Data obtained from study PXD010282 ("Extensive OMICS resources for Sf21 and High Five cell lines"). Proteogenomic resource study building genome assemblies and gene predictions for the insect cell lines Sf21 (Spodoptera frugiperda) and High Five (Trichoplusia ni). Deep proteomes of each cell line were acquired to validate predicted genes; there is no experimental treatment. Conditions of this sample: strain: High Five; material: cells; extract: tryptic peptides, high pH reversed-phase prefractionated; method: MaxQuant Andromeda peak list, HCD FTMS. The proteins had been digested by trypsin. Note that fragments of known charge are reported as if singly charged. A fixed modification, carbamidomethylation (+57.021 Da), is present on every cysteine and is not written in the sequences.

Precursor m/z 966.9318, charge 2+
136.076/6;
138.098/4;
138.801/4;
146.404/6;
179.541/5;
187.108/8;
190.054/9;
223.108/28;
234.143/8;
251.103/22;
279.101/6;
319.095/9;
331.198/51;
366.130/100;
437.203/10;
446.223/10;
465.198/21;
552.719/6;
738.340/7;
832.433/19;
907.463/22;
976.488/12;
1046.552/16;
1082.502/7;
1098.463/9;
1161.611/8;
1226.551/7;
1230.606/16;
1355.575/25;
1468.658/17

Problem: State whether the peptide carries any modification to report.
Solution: No reportable modification.

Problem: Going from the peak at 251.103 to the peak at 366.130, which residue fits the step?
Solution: The gap equals 115.027 and corresponds to aspartate (D), which has a residue mass of 115.027.

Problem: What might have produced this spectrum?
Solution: SYDVIEQCSLEYDPSK
Confidence: confident, 99%
Competing matches: none

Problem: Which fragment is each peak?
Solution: 234.143 y2; 331.198 y3; 446.223 y4; 738.340 y6; 1098.463 y9; 1226.551 y10; 1355.575 y11; 1468.658 y12; 251.103 b2; 366.130 b3; 465.198 b4; 223.108 a2; 437.203 a4; 136.076 imm. Y

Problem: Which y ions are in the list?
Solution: y2, y3, y4, y6, y9, y10, y11 and y12.

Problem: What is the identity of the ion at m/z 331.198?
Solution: The annotation at m/z 331.198 is y3, which stands for the last 3 residues (PSK), charge 1+.

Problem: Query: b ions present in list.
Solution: b2, b3 and b4.

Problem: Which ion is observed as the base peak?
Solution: The peak at m/z 366.130 comes from b3, that is, the first 3 residues (SYD), charge 1+.